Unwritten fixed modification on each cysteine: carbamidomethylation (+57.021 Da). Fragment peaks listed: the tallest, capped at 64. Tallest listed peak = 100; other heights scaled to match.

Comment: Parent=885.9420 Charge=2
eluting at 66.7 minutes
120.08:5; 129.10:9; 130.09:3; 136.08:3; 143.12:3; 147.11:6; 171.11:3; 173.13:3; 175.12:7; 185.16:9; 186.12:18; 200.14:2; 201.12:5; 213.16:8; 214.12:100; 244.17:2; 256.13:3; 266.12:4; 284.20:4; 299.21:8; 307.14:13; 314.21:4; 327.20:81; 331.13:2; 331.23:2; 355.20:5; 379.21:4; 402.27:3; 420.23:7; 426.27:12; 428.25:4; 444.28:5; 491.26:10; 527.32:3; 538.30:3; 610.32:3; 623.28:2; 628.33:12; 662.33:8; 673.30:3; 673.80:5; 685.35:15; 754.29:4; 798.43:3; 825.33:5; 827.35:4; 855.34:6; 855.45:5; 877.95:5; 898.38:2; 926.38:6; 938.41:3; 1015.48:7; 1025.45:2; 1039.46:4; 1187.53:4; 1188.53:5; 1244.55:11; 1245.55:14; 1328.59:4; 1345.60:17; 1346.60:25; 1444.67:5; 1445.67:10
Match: [Carbamyl]-AVLVTGGDCGLGHALCK, very strong, 99%
Mass error: +8.0 ppm; Bonds covered: 14 of 16; From protein: 17-beta-hydroxysteroid dehydrogenase type 2 (HSD17B2, P37059); Species: Homo sapiens; Order taken from the database: A1-V2, G7-D8
Assigned peaks:
m/z 129.10: y1-H2O
m/z 130.09: y1-NH3
m/z 143.12: int GL-CO
m/z 147.11: y1
m/z 171.11: int GL
m/z 173.13: int VT-CO
m/z 185.16: int VL-CO
m/z 186.12: a2
m/z 201.12: int VT
m/z 213.16: int VL
m/z 214.12: b2
m/z 266.12: int GHA
m/z 299.21: a3
m/z 307.14: y2
m/z 314.21: int LVT
m/z 327.20: b3
m/z 331.13: int TGGD
m/z 379.21: int LGHA
m/z 420.23: y3
m/z 426.27: b4
m/z 491.26: y4
m/z 527.32: b5
m/z 628.33: y5
m/z 673.30: y13++
m/z 673.80: y13++ 13C
m/z 685.35: y6
m/z 798.43: y7
m/z 855.45: y8
m/z 1015.48: y9
m/z 1187.53: y11
m/z 1188.53: y11 13C
m/z 1244.55: y12
m/z 1245.55: y12 13C
m/z 1345.60: y13
m/z 1346.60: y13 13C
m/z 1444.67: y14
m/z 1445.67: y14 13C

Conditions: The material is from Homo sapiens. The sample: clinical group: histologically normal; time: fetal; material: liver; extract: basic reversed-phase peptide fractionation; method: basic reversed-phase fractionation, LTQ Orbitrap Elite; fraction: 35. The proteins had been digested by trypsin. MS/MS fragmentation: HCD.